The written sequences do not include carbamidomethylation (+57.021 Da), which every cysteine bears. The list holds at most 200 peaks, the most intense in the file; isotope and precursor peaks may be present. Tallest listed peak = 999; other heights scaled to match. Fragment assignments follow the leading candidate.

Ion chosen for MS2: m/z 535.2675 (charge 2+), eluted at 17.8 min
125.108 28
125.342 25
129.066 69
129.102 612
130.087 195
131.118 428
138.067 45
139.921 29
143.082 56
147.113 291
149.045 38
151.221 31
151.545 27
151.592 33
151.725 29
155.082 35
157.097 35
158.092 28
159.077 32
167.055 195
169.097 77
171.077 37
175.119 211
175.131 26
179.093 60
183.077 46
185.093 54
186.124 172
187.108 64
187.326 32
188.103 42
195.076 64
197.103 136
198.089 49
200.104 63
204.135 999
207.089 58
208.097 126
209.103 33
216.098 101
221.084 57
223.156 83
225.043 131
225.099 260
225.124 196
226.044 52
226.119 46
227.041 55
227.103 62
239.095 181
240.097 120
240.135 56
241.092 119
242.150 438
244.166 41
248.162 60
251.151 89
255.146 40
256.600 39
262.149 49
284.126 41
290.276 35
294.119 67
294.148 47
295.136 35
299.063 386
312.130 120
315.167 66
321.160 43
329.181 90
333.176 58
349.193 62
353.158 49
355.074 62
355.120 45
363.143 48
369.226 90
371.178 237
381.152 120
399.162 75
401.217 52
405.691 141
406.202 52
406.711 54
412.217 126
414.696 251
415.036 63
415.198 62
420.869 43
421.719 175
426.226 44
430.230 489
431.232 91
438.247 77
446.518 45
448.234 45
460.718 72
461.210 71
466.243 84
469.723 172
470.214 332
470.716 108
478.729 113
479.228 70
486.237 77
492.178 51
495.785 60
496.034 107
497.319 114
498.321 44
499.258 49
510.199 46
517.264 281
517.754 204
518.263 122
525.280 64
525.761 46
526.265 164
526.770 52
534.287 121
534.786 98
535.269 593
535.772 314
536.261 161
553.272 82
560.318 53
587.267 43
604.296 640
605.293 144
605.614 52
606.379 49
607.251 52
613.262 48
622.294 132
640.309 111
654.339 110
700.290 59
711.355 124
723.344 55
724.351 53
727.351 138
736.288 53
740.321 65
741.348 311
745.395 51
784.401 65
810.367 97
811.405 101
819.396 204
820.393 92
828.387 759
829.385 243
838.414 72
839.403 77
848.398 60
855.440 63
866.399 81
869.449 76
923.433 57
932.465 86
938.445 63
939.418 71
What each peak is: 147.113 y1 +K; 204.135 y2 +G; 333.176 y3 +E; 430.230 y4 +P; 517.264 y5 +S; 604.296 y6 +S; 741.348 y7 +H; 371.178 y7(2+); 828.387 y8 +S; 414.696 y8(2+); 478.729 y9(2+) +Q; 242.150 b2 +LQ; 329.181 b3 +S; 466.243 b4 +H; 553.272 b5 +S; 640.309 b6 +S; 866.399 b8 +PE; 923.433 b9 +G; 129.102 y1-18; 130.087 y1-17; 186.124 y2-18; 187.108 y2-17; 315.167 y3-18; 412.217 y4-18; 499.258 y5-18; 587.267 y6-17; 723.344 y7-18; 810.367 y8-18; 405.691 y8-18(2+); 938.445 y9-18; 939.418 y9-17; 469.723 y9-18(2+); 470.214 y9-17(2+); 225.124 b2-17; 448.234 b4-18; 622.294 b6-18; 848.398 b8-18; 438.247 a4; 525.280 a5; 526.265 prec-18(2+); 535.269 prec(2+); 157.097 internal-SP-28; 185.093 internal-SP; 188.103 internal-QS-28; 197.103 internal-SH-28; 198.089 internal-QS-18; 207.089 internal-SH-18; 216.098 internal-QS; 225.099 internal-SH; 227.103 internal-PE; 284.126 internal-PEG; 294.119 internal-SHS-18; 312.130 internal-SHS; 353.158 internal-QSH; 399.162 internal-SHSS; 415.198 y8(2+)+i; 431.232 y4+i; 470.716 y9-17(2+)+i; 479.228 y9(2+)+i; 518.263 y5+i; 526.770 prec-18(2+)+i; 535.772 prec(2+)+i; 829.385 y8+i
Best hit: LQSHSSPEGK
Est. probability: 0.99
Close rivals: -
Modified residues: none | Calculated monoisotopic mass: 1068.5200 Da | Share of listed intensity explained: 59% | Peptide ends: one end was not made by the enzyme | Residues the ladder does not order: none

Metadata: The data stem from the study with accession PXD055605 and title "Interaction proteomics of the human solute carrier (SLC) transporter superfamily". This sample is of Homo sapiens origin. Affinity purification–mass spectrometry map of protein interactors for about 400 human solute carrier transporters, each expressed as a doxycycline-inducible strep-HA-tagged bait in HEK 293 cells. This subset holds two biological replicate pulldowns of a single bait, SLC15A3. Enzyme: trypsin. Instrument: Q Exactive; fragmentation: HCD.